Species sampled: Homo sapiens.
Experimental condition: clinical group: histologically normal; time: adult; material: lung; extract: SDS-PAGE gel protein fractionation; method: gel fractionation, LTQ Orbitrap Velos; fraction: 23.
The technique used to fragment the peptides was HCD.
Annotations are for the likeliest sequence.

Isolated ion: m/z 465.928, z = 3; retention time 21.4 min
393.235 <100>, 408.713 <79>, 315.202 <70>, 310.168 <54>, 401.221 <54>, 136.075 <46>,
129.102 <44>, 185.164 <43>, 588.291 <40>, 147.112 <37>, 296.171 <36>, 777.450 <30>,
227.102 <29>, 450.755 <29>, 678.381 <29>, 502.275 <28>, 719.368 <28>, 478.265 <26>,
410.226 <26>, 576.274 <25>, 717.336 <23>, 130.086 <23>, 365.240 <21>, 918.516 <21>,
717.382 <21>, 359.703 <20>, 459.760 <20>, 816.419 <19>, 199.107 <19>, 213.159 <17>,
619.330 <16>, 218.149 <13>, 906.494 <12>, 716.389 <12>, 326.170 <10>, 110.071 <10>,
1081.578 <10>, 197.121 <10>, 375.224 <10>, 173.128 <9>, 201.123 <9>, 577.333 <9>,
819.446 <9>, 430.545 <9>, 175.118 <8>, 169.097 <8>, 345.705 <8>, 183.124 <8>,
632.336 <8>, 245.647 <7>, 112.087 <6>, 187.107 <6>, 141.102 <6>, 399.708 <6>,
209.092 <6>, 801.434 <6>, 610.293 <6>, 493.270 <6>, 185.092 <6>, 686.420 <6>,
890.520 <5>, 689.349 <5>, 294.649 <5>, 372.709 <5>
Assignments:
- y1, 147.11
- y2, 218.15
- y3, 315.20
- y4, 478.27
- y5, 577.33
- y6, 678.38
- y7, 777.45
- y8, 906.49
- y9^2+, 502.28
- b3, 393.24
- b3^2+, 197.12
- b4^2+, 245.65
- b5, 619.33
- b5^2+, 310.17
- b6^2+, 359.70
- b7, 819.45
- b7^2+, 410.23
- b8, 918.52
- b8^2+, 459.76
- b9, 1081.58
- y1-18, 129.10
- y1-17, 130.09
- y2-17, 201.12
- y9-18^2+, 493.27
- b3-18, 375.22
- b7-18, 801.43
- b7-18^2+, 401.22
- b8-18^2+, 450.76
- a3, 365.24
- a8, 890.52
- internal PA-28, 141.10
- internal PA, 169.10
- internal PE-28, 199.11
- internal PE-18, 209.09
- internal PE, 227.10
- internal PEV, 326.17
- internal PEVTVY, 689.35
- imm. H, 110.07
- imm. R-17, 112.09
- imm. Y, 136.08
Likeliest peptide: RVHPEVTVYPAK - near certain
Mods: none
Elemental formula: C64H102N18O17
Matched intensity: 68%
Backbone bonds with an ion: 9 of 11
Measured neutral mass: 1394.762 Da
Residues whose order the peaks leave open: R1-H3